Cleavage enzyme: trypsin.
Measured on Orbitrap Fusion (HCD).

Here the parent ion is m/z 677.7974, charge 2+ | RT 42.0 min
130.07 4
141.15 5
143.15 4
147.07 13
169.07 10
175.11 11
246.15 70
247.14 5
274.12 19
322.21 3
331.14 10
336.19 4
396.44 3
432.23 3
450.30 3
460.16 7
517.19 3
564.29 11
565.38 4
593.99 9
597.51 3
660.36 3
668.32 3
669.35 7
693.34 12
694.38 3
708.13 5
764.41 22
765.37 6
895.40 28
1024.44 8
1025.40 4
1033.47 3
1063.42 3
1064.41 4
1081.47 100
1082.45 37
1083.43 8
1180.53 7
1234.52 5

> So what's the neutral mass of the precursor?
Multiplying (m/z − 1.00728) by 2 gives a neutral mass of 1353.580 Da.

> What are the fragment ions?
m/z 274.12: b2
m/z 331.14: b3
m/z 432.23: y3-H2O
m/z 564.29: y4
m/z 895.40: y7
m/z 1024.44: y8
m/z 1081.47: y9
m/z 1180.53: y10

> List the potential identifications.
C(pam)VGEMAENQFR (0.90)

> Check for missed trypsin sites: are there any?
No.

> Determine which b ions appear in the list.
b2 and b3.

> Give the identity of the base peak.
mz=1081.47; ion=y9; description=the last 9 residues (GEMAENQFR), charge 1+